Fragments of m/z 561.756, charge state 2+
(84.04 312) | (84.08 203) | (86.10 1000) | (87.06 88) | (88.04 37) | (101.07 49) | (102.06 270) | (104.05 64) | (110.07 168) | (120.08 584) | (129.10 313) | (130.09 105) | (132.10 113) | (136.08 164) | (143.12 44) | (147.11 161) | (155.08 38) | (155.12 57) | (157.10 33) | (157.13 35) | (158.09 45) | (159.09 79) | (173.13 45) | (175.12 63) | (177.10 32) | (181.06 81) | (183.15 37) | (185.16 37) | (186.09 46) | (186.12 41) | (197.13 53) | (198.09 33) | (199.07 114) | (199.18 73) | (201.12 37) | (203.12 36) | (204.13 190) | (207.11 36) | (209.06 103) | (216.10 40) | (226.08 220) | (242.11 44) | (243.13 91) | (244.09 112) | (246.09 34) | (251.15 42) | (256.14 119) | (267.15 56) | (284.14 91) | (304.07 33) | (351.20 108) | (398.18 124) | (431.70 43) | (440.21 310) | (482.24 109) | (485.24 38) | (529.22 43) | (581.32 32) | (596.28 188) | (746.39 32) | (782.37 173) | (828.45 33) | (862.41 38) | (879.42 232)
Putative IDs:
  ENPWNMFGK | 0.99
PTMs: none | Chemical formula: C51H71N13O14S | Calculated mass: 1121.4964 Da | Share of listed intensity explained: 58% | Cleavages seen: 7 of 8 | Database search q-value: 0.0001 | Measured neutral mass: 1121.497 Da
What each peak is: {"imm. F": 120.08, "y1-18": 129.10, "imm. E-18": 84.04, "y7^2+": 440.21, "a1": 102.06, "y7": 879.42, "b2-18": 226.08, "imm. K-17": 84.08, "y2": 204.13, "y5": 596.28, "y6": 782.37, "y1": 147.11, "int NPW": 398.18, "int PW-28": 256.14, "b2": 244.09, "y4": 482.24, "y3": 351.20, "y1-17": 130.09, "int PW": 284.14, "imm. N": 87.06, "imm. W": 159.09, "imm. M": 104.05, "y7-17^2+": 431.70, "int PWNM": 529.22, "y2-18": 186.12, "a2": 216.10}

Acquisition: Organism of origin: Maribacter sp. MAR_2009_72. The digest was prepared with trypsin. The spectra come from Q Exactive HF, and fragmentation was by HCD.